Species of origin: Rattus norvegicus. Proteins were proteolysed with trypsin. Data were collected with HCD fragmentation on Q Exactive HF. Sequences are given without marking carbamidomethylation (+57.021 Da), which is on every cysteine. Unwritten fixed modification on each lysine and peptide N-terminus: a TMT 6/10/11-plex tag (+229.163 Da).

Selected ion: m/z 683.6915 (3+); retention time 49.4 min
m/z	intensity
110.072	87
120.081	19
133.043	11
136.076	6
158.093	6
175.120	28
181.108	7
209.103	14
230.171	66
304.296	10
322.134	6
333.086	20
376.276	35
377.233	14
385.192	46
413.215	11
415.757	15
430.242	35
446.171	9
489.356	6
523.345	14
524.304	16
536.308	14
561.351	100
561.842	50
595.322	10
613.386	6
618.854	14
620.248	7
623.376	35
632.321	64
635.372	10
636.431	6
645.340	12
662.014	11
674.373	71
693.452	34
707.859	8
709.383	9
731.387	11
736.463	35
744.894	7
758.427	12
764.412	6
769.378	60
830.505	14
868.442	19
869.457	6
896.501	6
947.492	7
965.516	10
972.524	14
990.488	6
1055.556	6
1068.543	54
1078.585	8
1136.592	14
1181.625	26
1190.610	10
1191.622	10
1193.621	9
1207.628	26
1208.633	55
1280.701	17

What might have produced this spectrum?
#1 FFVLCGDLVHAMPGTR [99%]

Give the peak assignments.
ion	m/z
H immonium	110.072
F immonium	120.081
C(cam) immonium	133.043
y1-NH3	158.093
y1	175.120
int HA-CO	181.108
int HA	209.103
intact tag	230.171
int CGD	333.086
b1	377.233
y7 2+	385.192
y4-NH3	413.215
y4	430.242
int LCGD	446.171
b2	524.304
b3	623.376
y6	632.321
b10 2+	709.383
b4	736.463
b11 2+	744.894
y7	769.378
y8	868.442
b5	896.501
b7	1068.543
b8	1181.625
b9	1280.701

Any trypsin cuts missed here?
No.

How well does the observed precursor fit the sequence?
Calculation gives m/z 683.6919, hence an error of -0.6 ppm.

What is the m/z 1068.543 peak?
It is b7 at m/z 1068.543: the first 7 residues (FFVLCGD), charge 1+.

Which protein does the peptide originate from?
Serine/threonine-protein phosphatase CPPED1 (Cpped1, Q66H71), residues 84 to 99.